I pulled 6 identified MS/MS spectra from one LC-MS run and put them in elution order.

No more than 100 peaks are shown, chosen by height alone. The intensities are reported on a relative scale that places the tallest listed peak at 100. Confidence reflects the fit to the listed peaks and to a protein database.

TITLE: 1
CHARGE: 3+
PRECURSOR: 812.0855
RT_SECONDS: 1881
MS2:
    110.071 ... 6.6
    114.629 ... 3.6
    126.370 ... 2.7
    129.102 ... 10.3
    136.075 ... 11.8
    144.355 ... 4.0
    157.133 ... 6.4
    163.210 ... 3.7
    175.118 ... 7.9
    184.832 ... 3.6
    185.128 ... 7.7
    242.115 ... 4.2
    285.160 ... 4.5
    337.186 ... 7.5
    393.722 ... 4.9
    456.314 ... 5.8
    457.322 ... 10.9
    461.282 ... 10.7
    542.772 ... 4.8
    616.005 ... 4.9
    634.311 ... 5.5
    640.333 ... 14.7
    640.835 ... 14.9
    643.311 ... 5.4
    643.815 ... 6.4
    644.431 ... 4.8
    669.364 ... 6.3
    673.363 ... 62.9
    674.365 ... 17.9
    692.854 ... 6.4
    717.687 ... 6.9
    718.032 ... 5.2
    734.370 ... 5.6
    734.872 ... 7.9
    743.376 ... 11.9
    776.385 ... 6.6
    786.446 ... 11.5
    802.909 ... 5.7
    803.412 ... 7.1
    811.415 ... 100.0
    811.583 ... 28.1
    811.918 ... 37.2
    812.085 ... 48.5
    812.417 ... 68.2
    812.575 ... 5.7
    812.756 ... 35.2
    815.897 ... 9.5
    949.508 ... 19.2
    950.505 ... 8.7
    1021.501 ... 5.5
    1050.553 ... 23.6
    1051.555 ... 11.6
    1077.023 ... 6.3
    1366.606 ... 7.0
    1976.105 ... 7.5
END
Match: AIVHDNKDGTYAVTYIPDKTGR
ID confidence: 90%
Matched intensity: 56%
Marked peaks: y1 +R 175.118, y4 +KTG 461.282, y6 +PD 673.363, y6++ 337.186, y7 +I 786.446, y7++ 393.722, y8 +Y 949.508, y9 +T 1050.553, y19+++ 717.687, b2 +AI 185.128, b12++ 643.311, b14++ +VT 743.376, b12-H2O++ 634.311, b14-H2O++ 734.370, b15-H2O++ 815.897, a2 157.133, precursor+++ 812.085, H immonium 110.071, Y immonium 136.075, b12++ 13C 643.815, y6 13C 674.365, b14-H2O++ 13C 734.872, precursor+++ 13C 812.417, precursor+++ 13C2 812.756, y8 13C 950.505, y9 13C 1051.555

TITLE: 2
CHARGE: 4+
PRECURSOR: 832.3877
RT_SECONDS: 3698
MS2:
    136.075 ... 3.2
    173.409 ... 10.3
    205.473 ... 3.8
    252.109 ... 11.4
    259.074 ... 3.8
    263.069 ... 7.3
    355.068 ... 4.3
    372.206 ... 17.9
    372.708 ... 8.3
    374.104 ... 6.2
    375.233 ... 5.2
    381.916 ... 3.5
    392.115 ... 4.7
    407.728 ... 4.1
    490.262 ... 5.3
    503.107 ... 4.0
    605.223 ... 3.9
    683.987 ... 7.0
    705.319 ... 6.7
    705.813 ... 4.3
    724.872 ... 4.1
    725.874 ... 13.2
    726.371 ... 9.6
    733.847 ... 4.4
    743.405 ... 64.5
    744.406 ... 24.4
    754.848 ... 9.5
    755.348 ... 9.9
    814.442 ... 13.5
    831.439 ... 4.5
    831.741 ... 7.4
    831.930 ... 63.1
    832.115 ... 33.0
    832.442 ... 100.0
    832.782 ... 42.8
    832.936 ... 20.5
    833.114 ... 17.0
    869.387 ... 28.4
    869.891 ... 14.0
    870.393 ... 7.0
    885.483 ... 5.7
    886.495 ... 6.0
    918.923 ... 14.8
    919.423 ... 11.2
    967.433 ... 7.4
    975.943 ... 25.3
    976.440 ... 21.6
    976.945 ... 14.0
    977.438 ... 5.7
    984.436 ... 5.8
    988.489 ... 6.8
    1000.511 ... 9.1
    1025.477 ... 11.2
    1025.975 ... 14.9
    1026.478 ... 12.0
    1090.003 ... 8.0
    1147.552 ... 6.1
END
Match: NHEEEMNALRGQVGGDVNVEM(ox)DAAPGVDLSR with an M+1 precursor
ID confidence: 90%
Matched intensity: 53%
Marked peaks: y3 +LSR 375.233, y4 +D 490.262, y7 +PGV 743.405, y7++ 372.206, y8 +A 814.442, y8++ 407.728, y9 +A 885.483, y10 +D 1000.511, y11 +M(ox) 1147.552, b2 +NH 252.109, b12++ 705.319, b13++ +V 754.848, b16++ +GGD 869.387, b17++ +V 918.923, b18++ +N 975.943, b19++ +V 1025.477, b19+++ 683.987, b20++ +E 1090.003, b28+++ 984.436, b18-NH3++ 967.433, int M(ox)D 263.069, int EM(ox)D-H2O 374.104, int EM(ox)D 392.115, y7++ 13C 372.708, y7 13C 744.406, b13++ 13C 755.348, b16++ 13C 869.891, b16++ 13C2 870.393, b17++ 13C 919.423, b18++ 13C 976.440, b18++ 13C2 976.945, b19++ 13C 1025.975, b19++ 13C2 1026.478

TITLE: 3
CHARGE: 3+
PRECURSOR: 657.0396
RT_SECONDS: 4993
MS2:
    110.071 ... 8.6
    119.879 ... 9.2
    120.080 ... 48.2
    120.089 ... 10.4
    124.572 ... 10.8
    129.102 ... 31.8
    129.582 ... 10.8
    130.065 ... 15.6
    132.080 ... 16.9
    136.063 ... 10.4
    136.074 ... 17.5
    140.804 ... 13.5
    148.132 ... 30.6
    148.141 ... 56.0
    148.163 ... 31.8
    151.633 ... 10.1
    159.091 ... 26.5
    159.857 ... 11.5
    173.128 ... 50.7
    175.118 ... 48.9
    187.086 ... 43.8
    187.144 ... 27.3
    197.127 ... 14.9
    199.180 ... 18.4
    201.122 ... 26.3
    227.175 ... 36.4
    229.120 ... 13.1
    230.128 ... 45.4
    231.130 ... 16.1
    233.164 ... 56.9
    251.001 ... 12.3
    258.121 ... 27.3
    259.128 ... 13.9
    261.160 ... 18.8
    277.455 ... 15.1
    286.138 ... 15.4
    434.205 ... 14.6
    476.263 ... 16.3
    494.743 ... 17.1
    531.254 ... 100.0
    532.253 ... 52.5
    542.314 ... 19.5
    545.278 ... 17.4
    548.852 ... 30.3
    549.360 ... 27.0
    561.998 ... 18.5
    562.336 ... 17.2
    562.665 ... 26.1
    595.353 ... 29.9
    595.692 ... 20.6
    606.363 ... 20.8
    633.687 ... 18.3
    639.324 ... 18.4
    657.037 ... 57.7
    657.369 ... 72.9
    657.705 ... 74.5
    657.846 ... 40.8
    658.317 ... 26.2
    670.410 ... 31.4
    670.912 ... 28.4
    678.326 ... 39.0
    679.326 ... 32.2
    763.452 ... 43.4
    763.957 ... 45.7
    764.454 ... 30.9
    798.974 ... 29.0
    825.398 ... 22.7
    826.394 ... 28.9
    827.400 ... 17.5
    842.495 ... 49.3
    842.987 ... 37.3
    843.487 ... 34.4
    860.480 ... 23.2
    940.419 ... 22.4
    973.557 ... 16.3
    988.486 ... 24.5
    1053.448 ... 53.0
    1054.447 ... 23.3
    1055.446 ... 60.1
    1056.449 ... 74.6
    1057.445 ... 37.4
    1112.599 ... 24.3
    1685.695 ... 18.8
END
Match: ADVSAWKDLFVPRPVLR
ID confidence: 90%
Matched intensity: 27%
Marked peaks: y1 +R 175.118, y9++ 548.852, y10++ +D 606.363, y11++ +K 670.410, y12++ +W 763.452, y13++ +A 798.974, y14++ +S 842.495, b3 +ADV 286.138, precursor+++ 657.037, F immonium 120.080, W immonium 159.091, precursor+++ 13C 657.369, precursor+++ 13C2 657.705, y11++ 13C 670.912, y12++ 13C 763.957, y12++ 13C2 764.454

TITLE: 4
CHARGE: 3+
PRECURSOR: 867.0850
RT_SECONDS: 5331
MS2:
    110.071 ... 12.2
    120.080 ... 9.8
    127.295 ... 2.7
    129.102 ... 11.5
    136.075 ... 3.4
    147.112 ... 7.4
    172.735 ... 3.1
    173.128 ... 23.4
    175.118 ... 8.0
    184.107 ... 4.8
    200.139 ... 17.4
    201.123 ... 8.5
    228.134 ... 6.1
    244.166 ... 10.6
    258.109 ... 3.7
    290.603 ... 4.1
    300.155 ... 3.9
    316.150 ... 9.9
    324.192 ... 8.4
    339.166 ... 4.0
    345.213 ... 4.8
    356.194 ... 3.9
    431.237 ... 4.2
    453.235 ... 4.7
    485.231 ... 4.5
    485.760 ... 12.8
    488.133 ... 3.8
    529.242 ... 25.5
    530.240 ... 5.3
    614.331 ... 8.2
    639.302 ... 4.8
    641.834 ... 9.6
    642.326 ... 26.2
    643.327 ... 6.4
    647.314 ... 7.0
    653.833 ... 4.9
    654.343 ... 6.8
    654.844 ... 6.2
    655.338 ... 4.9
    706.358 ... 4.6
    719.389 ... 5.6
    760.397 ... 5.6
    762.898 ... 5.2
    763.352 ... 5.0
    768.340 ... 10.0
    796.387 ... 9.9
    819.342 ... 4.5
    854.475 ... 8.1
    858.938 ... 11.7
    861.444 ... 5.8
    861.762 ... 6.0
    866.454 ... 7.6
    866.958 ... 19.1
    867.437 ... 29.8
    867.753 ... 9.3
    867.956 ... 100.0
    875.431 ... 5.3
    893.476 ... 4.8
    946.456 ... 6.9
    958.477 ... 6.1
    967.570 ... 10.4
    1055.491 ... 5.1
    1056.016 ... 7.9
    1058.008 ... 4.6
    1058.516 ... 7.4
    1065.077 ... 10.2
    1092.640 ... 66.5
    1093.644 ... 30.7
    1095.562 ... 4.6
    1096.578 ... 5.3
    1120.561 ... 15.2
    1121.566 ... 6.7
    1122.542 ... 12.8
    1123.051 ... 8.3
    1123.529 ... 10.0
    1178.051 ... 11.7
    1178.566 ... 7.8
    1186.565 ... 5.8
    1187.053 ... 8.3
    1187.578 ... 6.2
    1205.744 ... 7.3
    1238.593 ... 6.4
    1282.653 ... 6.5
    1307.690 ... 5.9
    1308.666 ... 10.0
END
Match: NLQEAEEWYKSKFADLSEAANR
ID confidence: 90%
Matched intensity: 18%
Marked peaks: y1 +R 175.118, y4 +AAN 431.237, y6 +SE 647.314, y7 +L 760.397, y8 +D 875.431, y9 +A 946.456, y12 +SKF 1308.666, y18++ 1058.008, y19++ +E 1122.542, y20++ +Q 1186.565, b2 +NL 228.134, b3 +Q 356.194, b4 +E 485.231, y20-NH3++ 1178.051, b3-NH3 339.166, a2 200.139, int ADL 300.155, int DLS 316.150, F immonium 120.080, Y immonium 136.075, y18++ 13C 1058.516, y19++ 13C 1123.051

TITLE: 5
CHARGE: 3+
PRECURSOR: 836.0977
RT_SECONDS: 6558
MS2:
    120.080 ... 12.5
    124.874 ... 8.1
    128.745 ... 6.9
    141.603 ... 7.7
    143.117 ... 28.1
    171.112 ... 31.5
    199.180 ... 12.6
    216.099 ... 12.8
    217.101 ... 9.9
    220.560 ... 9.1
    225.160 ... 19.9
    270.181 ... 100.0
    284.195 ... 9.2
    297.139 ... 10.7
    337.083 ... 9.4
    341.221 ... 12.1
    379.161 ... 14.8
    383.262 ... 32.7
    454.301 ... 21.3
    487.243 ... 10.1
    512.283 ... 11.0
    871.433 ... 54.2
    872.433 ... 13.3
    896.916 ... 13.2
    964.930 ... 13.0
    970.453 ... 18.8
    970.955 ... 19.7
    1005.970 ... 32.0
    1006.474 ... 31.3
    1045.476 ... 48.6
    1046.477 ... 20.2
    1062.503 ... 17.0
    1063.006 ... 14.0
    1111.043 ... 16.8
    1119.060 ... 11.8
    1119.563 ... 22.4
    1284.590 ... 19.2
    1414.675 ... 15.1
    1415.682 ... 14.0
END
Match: GLVLIAFSQYLQQC[+71.0371]PFDEHVK
ID confidence: 90%
Marked peaks: y4 512.283, y7 +PFD 871.433, y8 +C[+71.0371] 1045.476, y11 +LQQ 1414.675, y14++ +SQY 896.916, y15++ +F 970.453, y16++ +A 1005.970, y17++ +I 1062.503, y18++ +L 1119.060, b2 +GL 171.112, b3 +V 270.181, b4 +L 383.262, a2 143.117, int SQ 216.099, int SQY 379.161, F immonium 120.080, y7 13C 872.433, y15++ 13C 970.955, y16++ 13C 1006.474, y8 13C 1046.477, y17++ 13C 1063.006, y18++ 13C 1119.563, y11 13C 1415.682

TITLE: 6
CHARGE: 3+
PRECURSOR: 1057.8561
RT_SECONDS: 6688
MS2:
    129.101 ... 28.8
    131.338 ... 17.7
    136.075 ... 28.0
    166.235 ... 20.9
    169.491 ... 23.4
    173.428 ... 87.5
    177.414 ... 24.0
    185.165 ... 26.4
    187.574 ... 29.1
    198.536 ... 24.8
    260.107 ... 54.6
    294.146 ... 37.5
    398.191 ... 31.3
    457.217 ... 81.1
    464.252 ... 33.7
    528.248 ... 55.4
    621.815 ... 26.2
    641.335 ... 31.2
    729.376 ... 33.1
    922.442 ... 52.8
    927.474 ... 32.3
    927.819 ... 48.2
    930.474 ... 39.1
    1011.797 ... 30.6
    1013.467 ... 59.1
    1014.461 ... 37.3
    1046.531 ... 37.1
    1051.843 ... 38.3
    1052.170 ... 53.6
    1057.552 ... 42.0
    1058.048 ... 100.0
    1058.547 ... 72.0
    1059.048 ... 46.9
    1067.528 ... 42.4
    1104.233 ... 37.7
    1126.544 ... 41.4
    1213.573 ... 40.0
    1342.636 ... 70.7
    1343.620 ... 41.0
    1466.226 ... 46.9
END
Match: VLDELTLSKTDLEMQIESLNEELAYM(ox)K
ID confidence: 90%
Matched intensity: 43%
Marked peaks: y2 +M(ox)K 294.146, y3 +Y 457.217, y4 +A 528.248, y5 +L 641.335, y8 +NEE 1013.467, y9 +L 1126.544, y10 +S 1213.573, y11 +E 1342.636, y15++ 922.442, y1-H2O 129.101, y4-CH4SO 464.252, a2 185.165, precursor-H2O+++ 1051.843, int MQ 260.107, Y immonium 136.075, precursor-H2O+++ 13C 1052.170

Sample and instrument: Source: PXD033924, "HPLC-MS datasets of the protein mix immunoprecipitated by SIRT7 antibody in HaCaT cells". The biological source of the sample is Homo sapiens. SIRT7 (or control IgG) co-immunoprecipitation with crosslinked protein A/G magnetic beads; SDS-PAGE, Coomassie staining, in-gel trypsin digestion, ZipTip C18 cleanup; Orbitrap Fusion LC-MS/MS, Proteome Discoverer search. Experimental condition: strain: HaCaT; material: keratinocyte cell lysate; medium: DMEM with 10% fetal bovine serum. Peptides were produced with trypsin as the protease. How were the spectra acquired? On Orbitrap Fusion, using HCD.